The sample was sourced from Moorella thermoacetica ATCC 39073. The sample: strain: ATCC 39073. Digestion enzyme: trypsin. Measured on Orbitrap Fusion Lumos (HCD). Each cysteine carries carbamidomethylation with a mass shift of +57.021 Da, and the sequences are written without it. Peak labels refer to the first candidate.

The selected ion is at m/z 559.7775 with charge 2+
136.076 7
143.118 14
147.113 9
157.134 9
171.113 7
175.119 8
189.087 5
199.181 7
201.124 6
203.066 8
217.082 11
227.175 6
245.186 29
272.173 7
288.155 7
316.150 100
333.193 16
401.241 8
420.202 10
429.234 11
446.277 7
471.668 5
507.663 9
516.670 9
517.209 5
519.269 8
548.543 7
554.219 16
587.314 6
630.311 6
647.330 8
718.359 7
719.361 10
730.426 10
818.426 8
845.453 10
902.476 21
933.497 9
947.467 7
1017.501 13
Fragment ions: y1 = 147.113; a2 = 189.087; b2 = 217.082; y2 = 333.193; y3 = 446.277; y6 = 730.426; y7 = 845.453; y8 = 902.476; y9 = 1017.501
Candidate: TDGDGNLLWK [99%]
Mods: none | Calculated mass: 1117.5404 Da | Intensity explained: 22% | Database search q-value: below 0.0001 | From protein: SLH domain-containing protein (Moth_2145, Q2RGK4) | Position in protein: 383-392 | Protein's organism: Moorella thermoacetica | Precursor neutral mass: 1117.540 Da | Stretches of unproven order: G5-L7